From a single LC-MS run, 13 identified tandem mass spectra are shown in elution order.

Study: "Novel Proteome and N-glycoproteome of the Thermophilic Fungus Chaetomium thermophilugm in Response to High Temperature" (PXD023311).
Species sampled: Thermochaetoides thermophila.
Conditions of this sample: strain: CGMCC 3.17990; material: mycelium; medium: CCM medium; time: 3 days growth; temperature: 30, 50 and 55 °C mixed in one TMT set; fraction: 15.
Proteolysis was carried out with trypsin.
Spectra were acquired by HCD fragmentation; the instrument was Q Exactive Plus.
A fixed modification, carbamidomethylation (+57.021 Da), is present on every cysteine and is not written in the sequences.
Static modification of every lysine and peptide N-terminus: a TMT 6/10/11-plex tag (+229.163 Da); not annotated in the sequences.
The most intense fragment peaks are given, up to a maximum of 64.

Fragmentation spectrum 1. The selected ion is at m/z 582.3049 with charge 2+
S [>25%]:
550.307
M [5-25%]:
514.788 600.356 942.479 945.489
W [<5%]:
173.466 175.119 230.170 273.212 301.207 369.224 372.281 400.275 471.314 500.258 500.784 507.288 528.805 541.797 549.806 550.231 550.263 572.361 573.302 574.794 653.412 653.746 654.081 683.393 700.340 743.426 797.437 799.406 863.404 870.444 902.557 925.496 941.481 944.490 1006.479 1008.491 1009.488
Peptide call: AVAEM[+15.9949]NQR
Confidence: very likely, 90%
Mods: oxidation on M5
Cleavages seen: 5 of 7
Organism: Chaetomium thermophilum
Precursor neutral mass: 1162.595 Da
Stretches of unproven order: M5-Q7
Fragment matches: y_1+ 175.119; intact tag 230.170; a_1+ 273.212; b_1+ 301.207; a_2+ 372.281; b_2+ 400.275; b_3+ 471.314; y_4-CH4SO+ 500.258; precursor-CH4SO++ 550.307; a_4+ 572.361; precursor-H2O++ 573.302; b_4+ 600.356; b_5-CH4SO+ 683.393; y_6-CH4SO+ 700.340; b_6-CH4SO+ 797.437; y_7-CH4SO+ 799.406; y_7+ 863.404; b_7-CH4SO+ 925.496

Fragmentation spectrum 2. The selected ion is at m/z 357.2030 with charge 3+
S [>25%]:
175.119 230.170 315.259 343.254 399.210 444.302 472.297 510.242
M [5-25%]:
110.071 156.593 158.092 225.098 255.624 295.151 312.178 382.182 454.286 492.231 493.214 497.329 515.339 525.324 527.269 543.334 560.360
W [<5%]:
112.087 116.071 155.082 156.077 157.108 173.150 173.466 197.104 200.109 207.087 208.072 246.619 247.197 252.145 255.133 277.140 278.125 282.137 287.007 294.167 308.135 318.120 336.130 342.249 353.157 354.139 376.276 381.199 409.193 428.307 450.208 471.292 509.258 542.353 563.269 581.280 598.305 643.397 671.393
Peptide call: LEAQSHR
Confidence: near certain, 99%
Mods: only the fixed ones
Cleavages seen: 6 of 6
Organism: Chaetomium thermophilum
Precursor neutral mass: 1068.587 Da
Stretches of unproven order: none
Fragment matches: imm(H) 110.071; imm(R-NH3) 112.087; y_2++ 156.593; y_1-H2O+ 157.108; y_1-NH3+ 158.092; y_1+ 175.119; int(SH-CO) 197.104; y_3++ 200.109; int(SH-H2O) 207.087; int(SH) 225.098; intact tag 230.170; y_4-H2O++ 255.133; y_4-NH3++ 255.624; y_2-H2O+ 294.167; y_2-NH3+ 295.151; y_2+ 312.178; a_1+ 315.259; b_1+ 343.254; int(QSH) 353.157; y_3-H2O+ 381.199; y_3-NH3+ 382.182; y_3+ 399.210; a_2+ 444.302; b_2-H2O+ 454.286; b_2+ 472.297; y_4-H2O+ 509.258; y_4-NH3+ 510.242; a_3+ 515.339; b_3-H2O+ 525.324; y_4+ 527.269; b_3+ 543.334; y_5-NH3+ 581.280; y_5+ 598.305; a_4+ 643.397; b_4+ 671.393

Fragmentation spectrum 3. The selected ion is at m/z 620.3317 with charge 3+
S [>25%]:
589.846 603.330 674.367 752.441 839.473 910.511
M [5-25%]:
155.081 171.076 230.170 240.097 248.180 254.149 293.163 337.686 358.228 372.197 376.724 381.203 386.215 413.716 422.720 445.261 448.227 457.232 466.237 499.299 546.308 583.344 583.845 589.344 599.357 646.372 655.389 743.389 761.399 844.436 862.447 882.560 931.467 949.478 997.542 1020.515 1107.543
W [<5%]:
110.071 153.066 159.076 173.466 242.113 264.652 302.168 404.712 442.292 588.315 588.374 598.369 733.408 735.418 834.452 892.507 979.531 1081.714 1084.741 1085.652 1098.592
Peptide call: GSATGASTSASPGVLGGPR
Confidence: near certain, 99%
Mods: only the fixed ones
Cleavages seen: 14 of 18
Organism: Chaetomium thermophilum
Precursor neutral mass: 1857.973 Da
Stretches of unproven order: G1-S2, G16-R19
Fragment matches: int(PG) 155.081; int(SA) 159.076; intact tag 230.170; int(SPG) 242.113; int(PGV) 254.149; y_8++ 376.724; y_4+ 386.215; b_3+ 445.261; y_5+ 499.299; b_4+ 546.308; y_6+ 598.369; b_5+ 603.330; a_6+ 646.372; y_7+ 655.389; b_6+ 674.367; a_7+ 733.408; y_8-NH3+ 735.418; y_17++ 743.389; y_8+ 752.441; b_7+ 761.399; a_8+ 834.452; y_9+ 839.473; b_8-H2O+ 844.436; b_8+ 862.447; y_10-H2O+ 892.507; y_10+ 910.511; b_9-H2O+ 931.467; b_9+ 949.478; y_11-H2O+ 979.531; y_11+ 997.542; b_10+ 1020.515; y_12+ 1098.592; b_11+ 1107.543

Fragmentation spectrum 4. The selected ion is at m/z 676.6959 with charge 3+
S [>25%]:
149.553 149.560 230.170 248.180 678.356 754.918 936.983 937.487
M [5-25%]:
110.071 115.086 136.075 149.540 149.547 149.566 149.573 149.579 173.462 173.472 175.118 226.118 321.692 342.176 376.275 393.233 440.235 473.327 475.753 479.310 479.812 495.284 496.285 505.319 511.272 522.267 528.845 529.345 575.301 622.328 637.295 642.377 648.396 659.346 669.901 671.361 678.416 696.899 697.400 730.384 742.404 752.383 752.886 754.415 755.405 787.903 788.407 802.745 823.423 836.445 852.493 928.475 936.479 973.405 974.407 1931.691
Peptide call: EKLQVYGDDYPSR
Confidence: very likely, 90%
Mods: only the fixed ones
Cleavages seen: 5 of 12
Organism: Chaetomium thermophilum
Precursor neutral mass: 2027.066 Da
Stretches of unproven order: E1-Q4, Y6-D8, Y10-S12
Fragment matches: imm(Y) 136.075; y_1+ 175.118; intact tag 230.170; y_3-NH3+ 342.176; b_4++ 479.310; y_4+ 522.267; b_5++ 528.845; b_5++ isotope 529.345; y_5+ 637.295

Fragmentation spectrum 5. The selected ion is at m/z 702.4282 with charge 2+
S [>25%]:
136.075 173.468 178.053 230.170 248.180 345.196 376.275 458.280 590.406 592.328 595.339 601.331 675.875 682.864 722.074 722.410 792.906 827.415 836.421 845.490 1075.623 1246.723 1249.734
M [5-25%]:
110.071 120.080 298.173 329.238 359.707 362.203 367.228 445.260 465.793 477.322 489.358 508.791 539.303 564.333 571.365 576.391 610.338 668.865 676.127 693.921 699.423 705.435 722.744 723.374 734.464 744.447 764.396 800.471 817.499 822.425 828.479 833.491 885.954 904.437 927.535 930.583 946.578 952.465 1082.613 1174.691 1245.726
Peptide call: VELQEVTK
Confidence: near certain, 99%
Mods: only the fixed ones
Cleavages seen: 7 of 7
Organism: Chaetomium thermophilum
Precursor neutral mass: 1402.842 Da
Stretches of unproven order: none
Fragment matches: intact tag 230.170; b_1+ 329.238; y_1+ 376.275; b_2+ 458.280; y_2+ 477.322; b_3+ 571.365; y_3+ 576.391; precursor-NH3++ 693.921; b_4+ 699.423; y_4+ 705.435; y_5+ 833.491; b_6+ 927.535; y_6+ 946.578; y_7+ 1075.623

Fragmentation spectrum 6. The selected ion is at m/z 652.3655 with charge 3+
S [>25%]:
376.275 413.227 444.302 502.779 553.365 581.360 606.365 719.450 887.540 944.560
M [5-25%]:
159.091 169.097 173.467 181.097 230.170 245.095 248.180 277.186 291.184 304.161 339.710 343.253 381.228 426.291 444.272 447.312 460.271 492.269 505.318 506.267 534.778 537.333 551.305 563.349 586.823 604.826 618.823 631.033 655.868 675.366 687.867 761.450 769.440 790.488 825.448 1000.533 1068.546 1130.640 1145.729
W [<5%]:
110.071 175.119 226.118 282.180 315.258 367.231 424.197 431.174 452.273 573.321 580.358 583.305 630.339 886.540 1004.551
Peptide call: LTHPM[+15.9949]WGPALTEK
Confidence: near certain, 99%
Mods: oxidation on M5
Cleavages seen: 12 of 12
Organism: Chaetomium thermophilum
Precursor neutral mass: 1954.075 Da
Stretches of unproven order: none
Fragment matches: imm(H) 110.071; imm(W) 159.091; int(PA) 169.097; int(GPA) 226.118; intact tag 230.170; int(PM[+15.9949]) 245.095; b_3-H2O++ 282.180; b_3++ 291.184; a_1+ 315.258; b_4++ 339.710; b_1+ 343.253; y_1+ 376.275; b_5++ 413.227; b_2-H2O+ 426.291; int(PM[+15.9949]W) 431.174; y_6++ 444.272; b_2+ 444.302; y_2+ 505.318; b_6++ 506.267; b_7++ 534.778; a_3+ 553.365; b_3-H2O+ 563.349; b_3+ 581.360; b_8++ 583.305; y_3+ 606.365; b_9++ 618.823; y_9-H2O++ 630.339; precursor-CH4SO+++ 631.033; y_10-CH4SO++ 655.868; b_10++ 675.366; y_10++ 687.867; y_4+ 719.450; b_5-CH4SO+ 761.450; y_5+ 790.488; b_5+ 825.448; y_6+ 887.540; y_7+ 944.560; b_7-CH4SO+ 1004.551; b_7+ 1068.546; y_8+ 1130.640

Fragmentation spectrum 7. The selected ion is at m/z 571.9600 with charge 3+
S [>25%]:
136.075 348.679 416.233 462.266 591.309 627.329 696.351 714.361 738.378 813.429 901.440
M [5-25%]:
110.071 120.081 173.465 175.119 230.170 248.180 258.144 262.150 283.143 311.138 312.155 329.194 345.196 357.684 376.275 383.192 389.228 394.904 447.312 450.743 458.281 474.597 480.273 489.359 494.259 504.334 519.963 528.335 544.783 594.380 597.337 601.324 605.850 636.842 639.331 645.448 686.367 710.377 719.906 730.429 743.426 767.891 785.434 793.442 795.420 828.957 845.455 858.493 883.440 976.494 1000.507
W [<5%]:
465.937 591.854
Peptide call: DAPNSVYFESLSR
Confidence: near certain, 99%
Mods: only the fixed ones
Cleavages seen: 10 of 12
Organism: Chaetomium thermophilum
Precursor neutral mass: 1712.858 Da
Stretches of unproven order: P3-N4, S10-L11
Fragment matches: imm(F) 120.081; imm(Y) 136.075; y_1+ 175.119; intact tag 230.170; y_2+ 262.150; int(YF-CO) 283.143; int(YF) 311.138; b_1+ 345.196; b_2+ 416.233; y_4+ 462.266; y_5+ 591.309; b_4+ 627.329; a_5+ 686.367; b_5-H2O+ 696.351; b_5+ 714.361; y_6+ 738.378; a_6+ 785.434; b_6-H2O+ 795.420; b_6+ 813.429; y_7+ 901.440; b_7+ 976.494; y_8+ 1000.507

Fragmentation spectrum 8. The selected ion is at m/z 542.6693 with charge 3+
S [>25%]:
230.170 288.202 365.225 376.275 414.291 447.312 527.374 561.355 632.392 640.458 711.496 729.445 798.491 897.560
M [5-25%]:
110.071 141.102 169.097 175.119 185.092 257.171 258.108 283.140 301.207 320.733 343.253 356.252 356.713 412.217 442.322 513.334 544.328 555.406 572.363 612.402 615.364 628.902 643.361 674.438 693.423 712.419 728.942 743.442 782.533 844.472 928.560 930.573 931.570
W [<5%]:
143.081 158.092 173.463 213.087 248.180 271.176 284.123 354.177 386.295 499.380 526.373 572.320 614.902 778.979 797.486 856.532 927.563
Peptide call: AILLAADPANAK
Confidence: near certain, 99%
Mods: only the fixed ones
Cleavages seen: 11 of 11
Organism: Chaetomium thermophilum
Precursor neutral mass: 1624.986 Da
Stretches of unproven order: none
Fragment matches: int(PA-CO) 141.102; int(AA) 143.081; int(PA) 169.097; int(DP-CO) 185.092; int(DP) 213.087; intact tag 230.170; int(AAD) 258.108; int(PAN) 283.140; int(ADP) 284.123; b_1+ 301.207; int(PANA) 354.177; y_5-NH3++ 356.713; y_5++ 365.225; y_1+ 376.275; a_2+ 386.295; b_2+ 414.291; y_2+ 447.312; a_3+ 499.380; b_3+ 527.374; y_3-NH3+ 544.328; y_3+ 561.355; y_4-NH3+ 615.364; y_4+ 632.392; b_4+ 640.458; b_5+ 711.496; y_5-NH3+ 712.419; y_5+ 729.445; b_6+ 782.533; y_6+ 844.472; b_7+ 897.560

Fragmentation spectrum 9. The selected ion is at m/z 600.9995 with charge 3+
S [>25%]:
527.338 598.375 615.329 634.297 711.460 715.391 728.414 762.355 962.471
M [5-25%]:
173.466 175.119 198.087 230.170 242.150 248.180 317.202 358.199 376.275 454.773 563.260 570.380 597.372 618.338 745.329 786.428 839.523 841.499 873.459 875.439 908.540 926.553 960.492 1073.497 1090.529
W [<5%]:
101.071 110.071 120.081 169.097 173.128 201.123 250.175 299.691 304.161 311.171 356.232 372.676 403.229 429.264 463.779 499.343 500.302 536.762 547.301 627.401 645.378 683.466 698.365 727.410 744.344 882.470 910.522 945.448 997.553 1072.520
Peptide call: QAADILSSAPAMQIR
Confidence: near certain, 99%
Mods: only the fixed ones
Cleavages seen: 11 of 14
Organism: Chaetomium thermophilum
Precursor neutral mass: 1799.977 Da
Stretches of unproven order: Q1-A2, M12-I14
Fragment matches: imm(Q) 101.071; y_1+ 175.119; intact tag 230.170; y_6++ 358.199; b_2+ 429.264; b_3+ 500.302; y_4+ 547.301; b_4+ 615.329; y_5+ 618.338; y_6-NH3+ 698.365; y_6+ 715.391; b_5+ 728.414; y_7+ 786.428; b_6+ 841.499; y_8+ 873.459; b_7-H2O+ 910.522; y_9+ 960.492; b_8-H2O+ 997.553
Probably co-isolated: SPIALQSLQACVER (3+), giving y_2+ 304.161; y_3+ 403.229; b_3+ 527.338; y_4+ 563.260; b_4+ 598.375; y_5+ 634.297; b_5+ 711.460; y_6+ 762.355; b_6+ 839.523; y_7+ 875.439; b_7+ 926.553; y_8+ 962.471; y_9+ 1090.529

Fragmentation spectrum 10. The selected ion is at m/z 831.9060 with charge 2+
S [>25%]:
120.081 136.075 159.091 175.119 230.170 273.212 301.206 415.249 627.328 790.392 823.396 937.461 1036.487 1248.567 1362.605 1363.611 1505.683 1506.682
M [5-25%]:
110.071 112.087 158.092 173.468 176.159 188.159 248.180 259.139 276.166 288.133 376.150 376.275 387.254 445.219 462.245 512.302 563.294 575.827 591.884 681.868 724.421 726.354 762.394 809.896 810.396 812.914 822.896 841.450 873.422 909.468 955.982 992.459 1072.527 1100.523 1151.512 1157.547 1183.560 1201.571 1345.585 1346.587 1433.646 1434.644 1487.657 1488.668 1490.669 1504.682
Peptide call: ANPDYFYTWTR
Confidence: near certain, 99%
Mods: only the fixed ones
Cleavages seen: 10 of 10
Organism: Chaetomium thermophilum
Precursor neutral mass: 1661.797 Da
Stretches of unproven order: none
Fragment matches: imm(R-NH3) 112.087; imm(F) 120.081; imm(Y) 136.075; y_1-NH3+ 158.092; imm(W) 159.091; y_1+ 175.119; intact tag 230.170; y_2-NH3+ 259.139; a_1+ 273.212; y_2+ 276.166; int(TW) 288.133; b_1+ 301.206; int(PDY) 376.150; a_2+ 387.254; b_2+ 415.249; y_3-NH3+ 445.219; y_3+ 462.245; b_3+ 512.302; y_4+ 563.294; b_4+ 627.328; y_5+ 726.354; a_5+ 762.394; b_5+ 790.392; precursor-H2O++ 822.896; precursor-NH3++ 823.396; y_6+ 873.422; a_6+ 909.468; b_6+ 937.461; y_7+ 1036.487; a_7+ 1072.527; b_7+ 1100.523; y_8+ 1151.512; b_8-H2O+ 1183.560; b_8+ 1201.571; y_9+ 1248.567; y_10-NH3+ 1345.585; y_10-NH3+ isotope 1346.587; y_10+ 1362.605; y_10+ isotope 1363.611

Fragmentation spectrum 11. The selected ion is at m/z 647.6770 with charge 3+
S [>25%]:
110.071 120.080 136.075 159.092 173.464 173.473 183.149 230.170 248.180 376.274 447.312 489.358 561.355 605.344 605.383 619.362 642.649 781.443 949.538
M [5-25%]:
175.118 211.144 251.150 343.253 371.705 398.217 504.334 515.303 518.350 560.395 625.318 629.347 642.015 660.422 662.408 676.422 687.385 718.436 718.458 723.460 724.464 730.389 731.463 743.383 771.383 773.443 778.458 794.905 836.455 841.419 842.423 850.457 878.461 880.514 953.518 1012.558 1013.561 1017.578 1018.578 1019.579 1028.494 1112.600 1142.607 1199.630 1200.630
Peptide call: ISFFGVFDGHGGDK
Confidence: near certain, 99%
Mods: only the fixed ones
Cleavages seen: 7 of 13
Organism: Chaetomium thermophilum
Precursor neutral mass: 1940.009 Da
Stretches of unproven order: S2-G5, F7-D8, G11-D13
Fragment matches: imm(H) 110.071; imm(F) 120.080; intact tag 230.170; b_1+ 343.253; y_5++ 371.705; y_1+ 376.274; y_4+ 605.344; b_5+ 781.443; b_6+ 880.514; b_8+ 1142.607; b_9+ 1199.630

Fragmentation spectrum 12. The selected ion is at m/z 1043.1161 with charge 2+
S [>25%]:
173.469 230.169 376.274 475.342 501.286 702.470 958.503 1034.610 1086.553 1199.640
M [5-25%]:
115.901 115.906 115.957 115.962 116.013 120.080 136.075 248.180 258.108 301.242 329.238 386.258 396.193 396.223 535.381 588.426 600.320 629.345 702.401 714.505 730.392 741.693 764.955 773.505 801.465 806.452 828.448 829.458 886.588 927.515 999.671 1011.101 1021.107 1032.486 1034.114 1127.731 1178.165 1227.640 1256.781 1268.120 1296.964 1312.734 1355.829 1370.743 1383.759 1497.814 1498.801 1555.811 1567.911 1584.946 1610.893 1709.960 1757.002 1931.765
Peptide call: VGDQTVEQLLANLVK
Confidence: near certain, 99%
Mods: only the fixed ones
Cleavages seen: 14 of 14
Organism: Chaetomium thermophilum
Precursor neutral mass: 2084.218 Da
Stretches of unproven order: none
Fragment matches: intact tag 230.169; int(EQ) 258.108; a_1+ 301.242; b_1+ 329.238; y_1+ 376.274; b_2+ 386.258; y_2+ 475.342; b_3+ 501.286; y_3+ 588.426; b_4+ 629.345; y_4+ 702.470; b_5+ 730.392; y_5+ 773.505; a_6+ 801.465; b_6+ 829.458; y_6+ 886.588; b_7+ 958.503; y_7+ 999.671; precursor-H2O++ 1034.114; precursor-NH3++ 1034.610; b_8+ 1086.553; y_8+ 1127.731; b_9+ 1199.640; y_9+ 1256.781; b_10+ 1312.734; y_10+ 1355.829; b_11+ 1383.759; b_12+ 1497.814; y_12-NH3+ 1567.911; y_12+ 1584.946; b_13+ 1610.893; b_14+ 1709.960; y_14+ 1757.002

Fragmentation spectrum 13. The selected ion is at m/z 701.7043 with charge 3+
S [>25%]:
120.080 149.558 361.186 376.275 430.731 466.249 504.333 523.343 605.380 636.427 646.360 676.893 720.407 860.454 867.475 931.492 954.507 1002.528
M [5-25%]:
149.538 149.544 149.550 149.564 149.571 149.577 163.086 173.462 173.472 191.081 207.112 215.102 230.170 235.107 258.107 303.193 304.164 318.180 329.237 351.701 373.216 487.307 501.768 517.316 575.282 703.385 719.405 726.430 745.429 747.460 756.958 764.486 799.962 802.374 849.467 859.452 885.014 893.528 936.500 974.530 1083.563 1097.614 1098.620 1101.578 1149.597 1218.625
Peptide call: VSTEVDAAFSFDTQK
Confidence: near certain, 99%
Mods: only the fixed ones
Cleavages seen: 13 of 14
Organism: Chaetomium thermophilum
Precursor neutral mass: 2102.091 Da
Stretches of unproven order: S2-T3
Fragment matches: imm(F) 120.080; int(FS-CO) 207.112; int(VD) 215.102; intact tag 230.170; int(FS) 235.107; int(DAA) 258.107; y_3++ 303.193; b_1+ 329.237; y_4-H2O++ 351.701; y_1+ 376.275; y_2-NH3+ 487.307; y_2+ 504.333; b_3+ 517.316; y_3+ 605.380; b_4+ 646.360; y_4-NH3+ 703.385; y_4+ 720.407; b_5+ 745.429; y_5-H2O+ 849.467; b_6+ 860.454; y_5+ 867.475; b_7+ 931.492; y_6-H2O+ 936.500; y_6+ 954.507; a_8+ 974.530; b_8+ 1002.528; y_7-H2O+ 1083.563; y_7+ 1101.578; b_9+ 1149.597; b_10-H2O+ 1218.625